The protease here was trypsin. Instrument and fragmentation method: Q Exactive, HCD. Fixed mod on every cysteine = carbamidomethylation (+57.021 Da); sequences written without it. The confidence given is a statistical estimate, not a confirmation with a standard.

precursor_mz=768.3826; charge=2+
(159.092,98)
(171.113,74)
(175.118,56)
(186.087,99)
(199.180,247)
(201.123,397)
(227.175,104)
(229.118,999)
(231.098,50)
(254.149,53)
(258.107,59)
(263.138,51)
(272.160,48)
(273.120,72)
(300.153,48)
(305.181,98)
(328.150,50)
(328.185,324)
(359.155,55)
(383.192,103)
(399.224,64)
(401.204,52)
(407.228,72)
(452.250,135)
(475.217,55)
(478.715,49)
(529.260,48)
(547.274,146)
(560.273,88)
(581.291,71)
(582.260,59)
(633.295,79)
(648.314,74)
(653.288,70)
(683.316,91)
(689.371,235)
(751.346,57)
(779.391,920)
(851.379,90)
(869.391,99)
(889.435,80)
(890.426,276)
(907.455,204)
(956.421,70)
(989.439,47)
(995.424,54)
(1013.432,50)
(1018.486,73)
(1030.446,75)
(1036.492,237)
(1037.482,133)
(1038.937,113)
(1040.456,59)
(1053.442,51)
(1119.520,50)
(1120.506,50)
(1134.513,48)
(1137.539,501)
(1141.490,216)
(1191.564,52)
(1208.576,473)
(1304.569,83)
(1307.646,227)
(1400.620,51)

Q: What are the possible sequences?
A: VEVATEQPTEFSAK
Estimated probability: 0.99

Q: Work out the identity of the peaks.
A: 305.181 [y3 +SAK]; 452.250 [y4 +F]; 581.291 [y5 +E]; 779.391 [y7 +PT]; 907.455 [y8 +Q]; 1036.492 [y9 +E]; 1137.539 [y10 +T]; 1208.576 [y11 +A]; 1307.646 [y12 +V]; 229.118 [b2 +VE]; 328.185 [b3 +V]; 399.224 [b4 +A]; 889.435 [y8-H2O]; 890.426 [y8-NH3]; 1018.486 [y9-H2O]; 1119.520 [y10-H2O]; 1120.506 [y10-NH3]; 560.273 [y10-H2O 2+]; 201.123 [a2]; 171.113 [int(VA)]; 231.098 [int(TE)]; 254.149 [int(VAT-H2O)]; 258.107 [int(EQ)]; 272.160 [int(VAT)]; 300.153 [int(EVA)]; 328.150 [int(PTE)]; 359.155 [int(TEQ)]; 401.204 [int(EVAT)]; 475.217 [int(PTEF)]

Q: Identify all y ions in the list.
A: y3, y4, y5, y7, y8, y9, y10, y11 and y12.

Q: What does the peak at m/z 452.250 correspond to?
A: What appears at m/z 452.250 is y4, namely the last 4 residues (FSAK), charge 1+.

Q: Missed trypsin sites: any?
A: There are none.

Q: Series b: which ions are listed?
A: b2, b3 and b4.